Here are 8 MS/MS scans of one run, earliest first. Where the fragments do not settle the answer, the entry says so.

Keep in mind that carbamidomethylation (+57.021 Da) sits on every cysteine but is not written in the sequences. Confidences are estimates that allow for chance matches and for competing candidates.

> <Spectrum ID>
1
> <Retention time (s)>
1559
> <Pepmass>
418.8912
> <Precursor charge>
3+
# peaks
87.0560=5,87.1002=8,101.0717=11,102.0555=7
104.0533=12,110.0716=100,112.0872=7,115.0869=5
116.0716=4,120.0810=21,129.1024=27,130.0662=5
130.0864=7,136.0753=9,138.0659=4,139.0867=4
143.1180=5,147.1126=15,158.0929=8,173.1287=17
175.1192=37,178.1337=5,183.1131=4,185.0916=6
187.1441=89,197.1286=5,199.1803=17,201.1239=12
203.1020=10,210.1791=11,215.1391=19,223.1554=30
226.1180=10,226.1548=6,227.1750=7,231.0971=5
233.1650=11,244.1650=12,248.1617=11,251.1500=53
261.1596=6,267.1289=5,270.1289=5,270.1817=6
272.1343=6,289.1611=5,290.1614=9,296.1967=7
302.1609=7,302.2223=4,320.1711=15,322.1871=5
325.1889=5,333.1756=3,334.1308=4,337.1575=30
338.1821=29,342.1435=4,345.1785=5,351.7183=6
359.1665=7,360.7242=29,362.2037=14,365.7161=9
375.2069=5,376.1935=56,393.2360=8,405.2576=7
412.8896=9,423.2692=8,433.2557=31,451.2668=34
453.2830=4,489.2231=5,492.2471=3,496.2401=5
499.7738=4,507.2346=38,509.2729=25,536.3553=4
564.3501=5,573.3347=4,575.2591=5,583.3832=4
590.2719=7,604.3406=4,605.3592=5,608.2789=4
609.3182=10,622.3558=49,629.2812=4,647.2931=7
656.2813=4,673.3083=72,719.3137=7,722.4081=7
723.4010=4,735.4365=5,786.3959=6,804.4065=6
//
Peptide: HLSLLT[Dehydrated]TMSNR
Match confidence: 0.50
Other contenders: HLSLLTT[Dehydrated]MSNR (confidence 0.40)
Localization is not certain.
Peak annotations (first sequence): 87.0560 -> N immonium; 104.0533 -> M immonium; 110.0716 -> H immonium; 112.0872 -> R-17 immonium; 158.0929 -> y1-17; 173.1287 -> LS-28 internal; 175.1192 -> y1; 183.1131 -> LS-18 internal; 185.0916 -> T[Dehydrated]T internal; 197.1286 -> LT[Dehydrated] internal; 199.1803 -> LL-28 internal; 201.1239 -> LS internal; 223.1554 -> a2; 227.1750 -> LL internal; 251.1500 -> b2; 272.1343 -> y2-17; 289.1611 -> y2; 320.1711 -> b3-18; 337.1575 -> y6-18^2; 338.1821 -> b3; 359.1665 -> y3-17; 365.7161 -> b7-18^2; 376.1935 -> y3; 412.8896 -> p-18^3; 423.2692 -> a4; 433.2557 -> b4-18; 451.2668 -> b4; 489.2231 -> y4-18; 507.2346 -> y4; 536.3553 -> a5; 564.3501 -> b5; 590.2719 -> y5-18; 608.2789 -> y5; 673.3083 -> y6-18; 786.3959 -> y7-18; 804.4065 -> y7

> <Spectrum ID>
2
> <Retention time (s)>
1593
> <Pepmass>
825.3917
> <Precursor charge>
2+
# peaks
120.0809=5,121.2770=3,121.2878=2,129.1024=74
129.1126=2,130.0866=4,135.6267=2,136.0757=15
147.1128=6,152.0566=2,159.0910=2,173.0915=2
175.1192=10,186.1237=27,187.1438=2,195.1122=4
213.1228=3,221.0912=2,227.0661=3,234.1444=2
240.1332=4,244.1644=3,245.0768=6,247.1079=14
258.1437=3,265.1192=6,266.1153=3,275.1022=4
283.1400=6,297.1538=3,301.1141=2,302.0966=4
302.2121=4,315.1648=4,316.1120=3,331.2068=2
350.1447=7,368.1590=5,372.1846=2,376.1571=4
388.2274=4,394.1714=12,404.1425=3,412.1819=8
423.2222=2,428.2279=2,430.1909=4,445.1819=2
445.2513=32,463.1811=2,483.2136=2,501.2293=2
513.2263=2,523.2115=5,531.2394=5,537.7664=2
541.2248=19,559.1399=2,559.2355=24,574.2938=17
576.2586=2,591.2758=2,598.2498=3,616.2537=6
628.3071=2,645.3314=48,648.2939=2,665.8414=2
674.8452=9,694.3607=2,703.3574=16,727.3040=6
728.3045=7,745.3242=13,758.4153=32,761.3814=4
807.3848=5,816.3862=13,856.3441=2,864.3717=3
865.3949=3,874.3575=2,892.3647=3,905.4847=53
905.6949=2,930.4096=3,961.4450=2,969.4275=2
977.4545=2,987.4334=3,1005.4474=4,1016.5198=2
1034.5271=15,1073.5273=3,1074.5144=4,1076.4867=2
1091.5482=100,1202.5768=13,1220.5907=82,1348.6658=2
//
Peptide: [Formyl]-TDGKEGEFIAEGGGVR
Match confidence: 0.60
Other contenders: T[Formyl]DGKEGEFIAEGGGVR (confidence 0.25)
Localization is not certain.
Peak annotations (first sequence): 120.0809 -> F immonium; 129.1126 -> R immonium; 175.1192 -> y1; 186.1237 -> GK internal; 227.0661 -> b2-18; 240.1332 -> KE-18 internal; 245.0768 -> b2; 258.1437 -> KE internal; 297.1538 -> GKE-18 internal; 301.1141 -> EGGG internal; 302.0966 -> b3; 315.1648 -> GKE internal; 316.1120 -> EGE internal; 331.2068 -> y3; 372.1846 -> GKEG internal; 388.2274 -> y4; 412.1819 -> b4-18; 428.2279 -> y5-17; 430.1909 -> b4; 445.2513 -> y5; 463.1811 -> EGEF internal; 531.2394 -> a5; 537.7664 -> y11-17^2; 541.2248 -> b5-18; 559.2355 -> b5; 574.2938 -> y6; 598.2498 -> b6-18; 616.2537 -> b6; 628.3071 -> y7-17; 645.3314 -> y7; 665.8414 -> y13-18^2; 674.8452 -> y13^2; 703.3574 -> y14^2; 758.4153 -> y8; 816.3862 -> p-18^2; 864.3717 -> a8; 874.3575 -> b8-18; 892.3647 -> b8; 905.4847 -> y9; 977.4545 -> a9; 987.4334 -> b9-18; 1005.4474 -> b9; 1016.5198 -> y10-18; 1034.5271 -> y10; 1073.5273 -> y11-18; 1074.5144 -> y11-17; 1076.4867 -> b10; 1091.5482 -> y11; 1202.5768 -> y12-18; 1220.5907 -> y12

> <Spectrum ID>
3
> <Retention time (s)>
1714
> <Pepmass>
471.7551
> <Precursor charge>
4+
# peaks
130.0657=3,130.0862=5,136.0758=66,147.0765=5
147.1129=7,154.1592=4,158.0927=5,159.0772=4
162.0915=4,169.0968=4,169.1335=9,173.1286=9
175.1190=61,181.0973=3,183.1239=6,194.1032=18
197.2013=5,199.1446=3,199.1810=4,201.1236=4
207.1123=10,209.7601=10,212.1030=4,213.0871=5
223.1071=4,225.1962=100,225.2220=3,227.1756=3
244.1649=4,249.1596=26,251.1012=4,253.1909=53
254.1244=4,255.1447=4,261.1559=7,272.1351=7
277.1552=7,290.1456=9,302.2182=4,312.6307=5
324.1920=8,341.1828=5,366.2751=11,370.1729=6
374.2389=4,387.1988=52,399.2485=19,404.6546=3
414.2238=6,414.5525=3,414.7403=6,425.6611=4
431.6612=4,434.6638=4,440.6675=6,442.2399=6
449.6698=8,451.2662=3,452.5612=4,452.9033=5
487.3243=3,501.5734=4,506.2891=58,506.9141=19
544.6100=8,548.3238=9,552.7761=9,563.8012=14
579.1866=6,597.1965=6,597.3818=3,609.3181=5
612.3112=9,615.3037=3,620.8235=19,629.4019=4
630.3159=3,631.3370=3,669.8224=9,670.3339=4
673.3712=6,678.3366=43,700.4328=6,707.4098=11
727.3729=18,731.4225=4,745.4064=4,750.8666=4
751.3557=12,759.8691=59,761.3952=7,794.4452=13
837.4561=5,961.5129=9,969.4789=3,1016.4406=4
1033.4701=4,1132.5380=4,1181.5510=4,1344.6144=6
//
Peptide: [Delta:H(2)C(2)]-LLIYDNDKRPSGVPDR
Match confidence: 0.85
Mods: an acetaldehyde adduct on the N-terminus
Calculated mass: 1882.9901 Da
Peak annotations: 136.0758 -> Y immonium; 158.0927 -> y1-17; 175.1190 -> y1; 194.1032 -> y3^2; 199.1810 -> LI-28 internal; 213.0871 -> PD internal; 225.1962 -> a2; 227.1756 -> LI internal; 249.1596 -> IY-28 internal; 253.1909 -> b2; 272.1351 -> y2-18; 277.1552 -> IY internal; 290.1456 -> y2; 341.1828 -> PSGV internal; 366.2751 -> b3; 370.1729 -> y3-17; 387.1988 -> y3; 442.2399 -> y8^2; 452.5612 -> y12^3; 506.2891 -> y9^2; 506.9141 -> y13^3; 544.6100 -> y14^3; 563.8012 -> y10^2; 612.3112 -> y6-18; 620.8235 -> y11^2; 630.3159 -> y6; 669.8224 -> y12-17^2; 678.3366 -> y12^2; 727.3729 -> y7; 750.8666 -> y13-18^2; 751.3557 -> y13-17^2; 759.8691 -> y13^2

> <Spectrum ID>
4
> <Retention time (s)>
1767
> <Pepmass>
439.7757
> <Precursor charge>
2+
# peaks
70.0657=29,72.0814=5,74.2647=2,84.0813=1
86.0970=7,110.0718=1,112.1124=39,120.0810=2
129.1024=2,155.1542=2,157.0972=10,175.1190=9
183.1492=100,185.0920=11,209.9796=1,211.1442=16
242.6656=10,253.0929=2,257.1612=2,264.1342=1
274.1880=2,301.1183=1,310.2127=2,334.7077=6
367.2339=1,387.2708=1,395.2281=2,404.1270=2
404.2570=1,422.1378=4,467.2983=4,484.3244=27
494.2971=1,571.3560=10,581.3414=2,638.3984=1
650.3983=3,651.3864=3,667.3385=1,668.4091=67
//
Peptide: [Delta:H(2)C(2)]-ALPSPIVR
Match confidence: 0.70
Peak annotations: 70.0657 -> P immonium; 72.0814 -> V immonium; 86.0970 -> L/I immonium; 157.0972 -> PS-28 internal; 175.1190 -> y1; 183.1492 -> a2; 185.0920 -> PS internal; 211.1442 -> b2; 242.6656 -> y4^2; 257.1612 -> y2-17; 274.1880 -> y2; 310.2127 -> PIV internal; 334.7077 -> y6^2; 367.2339 -> a4; 387.2708 -> y3; 395.2281 -> b4; 467.2983 -> y4-17; 484.3244 -> y4; 494.2971 -> PSPIV internal; 571.3560 -> y5; 650.3983 -> y6-18; 651.3864 -> y6-17; 668.4091 -> y6

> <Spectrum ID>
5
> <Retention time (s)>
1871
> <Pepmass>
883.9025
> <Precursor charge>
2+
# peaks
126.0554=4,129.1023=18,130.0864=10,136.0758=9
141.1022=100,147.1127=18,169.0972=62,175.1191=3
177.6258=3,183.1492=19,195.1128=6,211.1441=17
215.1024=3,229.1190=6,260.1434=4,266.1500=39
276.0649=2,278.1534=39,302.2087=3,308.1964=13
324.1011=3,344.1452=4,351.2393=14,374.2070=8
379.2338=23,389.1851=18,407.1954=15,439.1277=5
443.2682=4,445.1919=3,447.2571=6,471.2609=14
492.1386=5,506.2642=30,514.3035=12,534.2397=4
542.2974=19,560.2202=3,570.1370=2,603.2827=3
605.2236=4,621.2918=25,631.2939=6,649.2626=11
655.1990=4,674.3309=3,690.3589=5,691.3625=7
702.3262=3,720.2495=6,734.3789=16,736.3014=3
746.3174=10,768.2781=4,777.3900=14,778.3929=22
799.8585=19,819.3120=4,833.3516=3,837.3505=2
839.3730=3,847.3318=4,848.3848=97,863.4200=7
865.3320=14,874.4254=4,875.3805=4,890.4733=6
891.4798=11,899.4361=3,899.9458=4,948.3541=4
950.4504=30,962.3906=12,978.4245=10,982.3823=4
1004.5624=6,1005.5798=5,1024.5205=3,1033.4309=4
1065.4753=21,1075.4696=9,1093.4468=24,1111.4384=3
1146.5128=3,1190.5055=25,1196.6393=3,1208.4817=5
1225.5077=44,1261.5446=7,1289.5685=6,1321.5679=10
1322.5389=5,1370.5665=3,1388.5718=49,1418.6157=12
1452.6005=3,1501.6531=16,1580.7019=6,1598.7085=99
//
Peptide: APPLYCDSEIDVEMK
Match confidence: 0.99
Mods: only the fixed ones
Calculated mass: 1765.7903 Da
From protein: Vitamin D-binding protein (GC, A0A452TH18)
Peak annotations: 129.1023 -> y1-18; 130.0864 -> y1-17; 136.0758 -> Y immonium; 141.1022 -> a2; 147.1127 -> y1; 169.0972 -> b2; 183.1492 -> PL-28 internal; 195.1128 -> PP internal; 211.1441 -> PL internal; 215.1024 -> DV internal; 229.1190 -> ID internal; 260.1434 -> y2-18; 266.1500 -> b3; 276.0649 -> CD internal; 278.1534 -> y2; 308.1964 -> PPL internal; 324.1011 -> YC internal; 344.1452 -> DVE internal; 351.2393 -> a4; 374.2070 -> PLY internal; 379.2338 -> b4; 389.1851 -> y3-18; 407.1954 -> y3; 439.1277 -> YCD internal; 445.1919 -> DSEI internal; 471.2609 -> PPLY internal; 492.1386 -> CDSE internal; 506.2642 -> y4; 514.3035 -> a5; 534.2397 -> PLYC internal; 542.2974 -> b5; 603.2827 -> y5-18; 621.2918 -> y5; 631.2939 -> PPLYC internal; 649.2626 -> PLYCD internal; 674.3309 -> a6; 702.3262 -> b6; 734.3789 -> y6; 736.3014 -> PLYCDS internal; 746.3174 -> PPLYCD internal; 799.8585 -> y13^2; 839.3730 -> y14-18^2; 848.3848 -> y14^2; 863.4200 -> y7; 950.4504 -> y8; 1033.4309 -> b9; 1065.4753 -> y9; 1146.5128 -> b10; 1208.4817 -> y10-17; 1225.5077 -> y10; 1261.5446 -> b11; 1370.5665 -> y11-18; 1388.5718 -> y11; 1501.6531 -> y12; 1580.7019 -> y13-18; 1598.7085 -> y13

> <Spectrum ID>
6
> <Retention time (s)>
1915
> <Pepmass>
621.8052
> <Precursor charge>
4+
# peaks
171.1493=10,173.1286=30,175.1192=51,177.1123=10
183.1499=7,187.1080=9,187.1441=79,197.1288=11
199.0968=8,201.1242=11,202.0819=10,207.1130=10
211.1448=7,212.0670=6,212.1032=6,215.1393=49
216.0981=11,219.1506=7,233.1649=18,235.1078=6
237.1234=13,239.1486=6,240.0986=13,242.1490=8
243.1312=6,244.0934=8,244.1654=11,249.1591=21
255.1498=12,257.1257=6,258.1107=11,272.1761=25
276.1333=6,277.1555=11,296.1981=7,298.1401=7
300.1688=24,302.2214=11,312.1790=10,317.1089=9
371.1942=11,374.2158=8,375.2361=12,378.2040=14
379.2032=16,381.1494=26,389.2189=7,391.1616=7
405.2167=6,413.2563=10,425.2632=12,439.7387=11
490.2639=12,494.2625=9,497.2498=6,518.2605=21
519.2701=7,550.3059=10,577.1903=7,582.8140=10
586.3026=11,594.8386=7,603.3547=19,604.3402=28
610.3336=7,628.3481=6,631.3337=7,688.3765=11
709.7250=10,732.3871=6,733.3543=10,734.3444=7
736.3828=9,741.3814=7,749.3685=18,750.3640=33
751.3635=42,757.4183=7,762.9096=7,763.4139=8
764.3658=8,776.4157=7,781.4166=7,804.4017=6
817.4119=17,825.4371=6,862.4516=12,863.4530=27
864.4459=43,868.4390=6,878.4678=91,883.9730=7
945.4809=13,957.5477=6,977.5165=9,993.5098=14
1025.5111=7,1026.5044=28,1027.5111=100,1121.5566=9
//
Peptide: WLLSQQQADGSFQDPCPVLHR as its M+2 isotope
Match confidence: 0.98
Mods: only the fixed ones
Calculated mass: 2481.1859 Da
Peak annotations: 175.1192 -> y1; 272.1761 -> a2; 300.1688 -> b2; 312.1790 -> y2; 413.2563 -> b3; 425.2632 -> y3; 439.7387 -> y7^2; 497.2498 -> y8^2; 610.3336 -> b5-18; 628.3481 -> b5; 781.4166 -> y6; 878.4678 -> y7; 1121.5566 -> y9

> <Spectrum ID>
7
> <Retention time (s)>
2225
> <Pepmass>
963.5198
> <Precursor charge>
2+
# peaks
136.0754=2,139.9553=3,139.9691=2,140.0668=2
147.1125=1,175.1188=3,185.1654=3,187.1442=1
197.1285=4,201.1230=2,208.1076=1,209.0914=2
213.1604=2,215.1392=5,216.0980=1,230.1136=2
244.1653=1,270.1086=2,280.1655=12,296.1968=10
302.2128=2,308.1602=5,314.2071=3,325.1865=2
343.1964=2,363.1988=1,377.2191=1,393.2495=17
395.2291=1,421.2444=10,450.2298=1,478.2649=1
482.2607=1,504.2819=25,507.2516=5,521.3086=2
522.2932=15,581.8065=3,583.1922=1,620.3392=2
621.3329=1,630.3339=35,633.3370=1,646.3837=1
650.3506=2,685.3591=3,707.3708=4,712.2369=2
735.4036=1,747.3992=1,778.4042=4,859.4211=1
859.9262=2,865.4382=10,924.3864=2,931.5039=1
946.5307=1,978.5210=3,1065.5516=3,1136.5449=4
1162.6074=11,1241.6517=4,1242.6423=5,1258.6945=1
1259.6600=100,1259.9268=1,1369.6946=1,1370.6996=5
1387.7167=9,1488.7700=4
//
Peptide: QPVLTQPPSLSASLGSSTR
Match confidence: 0.99
Mods: none
Calculated mass: 1925.0218 Da
Peak annotations: 175.1188 -> y1; 185.1654 -> VL-28 internal; 187.1442 -> LT-28 internal; 197.1285 -> PV internal; 201.1230 -> SL internal; 208.1076 -> b2-18; 209.0914 -> b2-17; 213.1604 -> VL internal; 215.1392 -> LT internal; 230.1136 -> TQ internal; 296.1968 -> VLT-18 internal; 308.1602 -> b3-17; 314.2071 -> VLT internal; 325.1865 -> b3; 343.1964 -> LTQ internal; 363.1988 -> y3; 395.2291 -> PPSL internal; 421.2444 -> b4-17; 450.2298 -> y4; 482.2607 -> PPSLS internal; 507.2516 -> y5; 521.3086 -> b5-18; 522.2932 -> b5-17; 581.8065 -> y12^2; 620.3392 -> y6; 621.3329 -> y13-18^2; 630.3339 -> y13^2; 650.3506 -> b6-17; 685.3591 -> y14-18^2; 707.3708 -> y7; 747.3992 -> b7-17; 778.4042 -> y8; 865.4382 -> y9; 978.5210 -> y10; 1065.5516 -> y11; 1162.6074 -> y12; 1241.6517 -> y13-18; 1242.6423 -> y13-17; 1259.6600 -> y13; 1369.6946 -> y14-18; 1370.6996 -> y14-17; 1387.7167 -> y14; 1488.7700 -> y15

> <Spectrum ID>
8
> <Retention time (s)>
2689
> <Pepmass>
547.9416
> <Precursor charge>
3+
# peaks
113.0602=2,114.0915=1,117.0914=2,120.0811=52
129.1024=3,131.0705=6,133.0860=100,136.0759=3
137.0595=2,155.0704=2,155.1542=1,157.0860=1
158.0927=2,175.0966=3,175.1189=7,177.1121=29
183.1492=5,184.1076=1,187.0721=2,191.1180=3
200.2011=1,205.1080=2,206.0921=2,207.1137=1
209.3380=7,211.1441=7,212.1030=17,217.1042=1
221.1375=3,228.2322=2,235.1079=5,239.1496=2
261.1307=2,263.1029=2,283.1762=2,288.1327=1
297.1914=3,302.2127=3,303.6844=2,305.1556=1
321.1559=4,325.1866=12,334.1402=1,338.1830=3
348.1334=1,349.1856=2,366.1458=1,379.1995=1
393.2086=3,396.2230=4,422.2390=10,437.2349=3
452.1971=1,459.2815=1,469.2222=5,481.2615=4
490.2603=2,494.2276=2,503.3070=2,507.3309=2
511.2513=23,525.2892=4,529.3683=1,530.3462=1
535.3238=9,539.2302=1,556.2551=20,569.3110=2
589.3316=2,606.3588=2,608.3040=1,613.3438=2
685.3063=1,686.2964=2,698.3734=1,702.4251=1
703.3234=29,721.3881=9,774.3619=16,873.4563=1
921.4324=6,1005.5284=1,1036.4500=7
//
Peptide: [Delta:H(2)C(2)]-IAPNLADFAFSMYR
Match confidence: 0.85
Mods: an acetaldehyde adduct on the N-terminus
Calculated mass: 1640.8021 Da
Peak annotations: 120.0811 -> F immonium; 136.0759 -> Y immonium; 158.0927 -> y1-17; 175.1189 -> y1; 183.1492 -> a2; 184.1076 -> PN-28 internal; 187.0721 -> AD internal; 207.1137 -> FS-28 internal; 211.1441 -> b2; 212.1030 -> PN internal; 235.1079 -> FS internal; 263.1029 -> DF internal; 321.1559 -> y2-17; 325.1866 -> PNL internal; 334.1402 -> ADF internal; 338.1830 -> y2; 366.1458 -> FSM internal; 396.2230 -> APNL internal; 422.2390 -> b4; 452.1971 -> y3-17; 469.2222 -> y3; 507.3309 -> a5; 511.2513 -> PNLAD internal; 535.3238 -> b5; 539.2302 -> y4-17; 556.2551 -> y4; 589.3316 -> b6-17; 606.3588 -> b6; 685.3063 -> y5-18; 686.2964 -> y5-17; 703.3234 -> y5; 721.3881 -> b7; 774.3619 -> y6; 921.4324 -> y7; 1036.4500 -> y8

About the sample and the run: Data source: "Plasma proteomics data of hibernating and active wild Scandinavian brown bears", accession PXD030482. Species: Ursus arctos arctos. Plasma proteomics of wild subadult Scandinavian brown bears sampled during hibernation (winter) and in the active state (summer). Paired winter and summer samples from the same bears allow identification of proteins linked to hibernation physiology. Sample conditions: material: blood plasma (EDTA); extract: 50K MWCO filter permeate. Digestion: trypsin. Note that the data were acquired on Q Exactive HF with HCD fragmentation.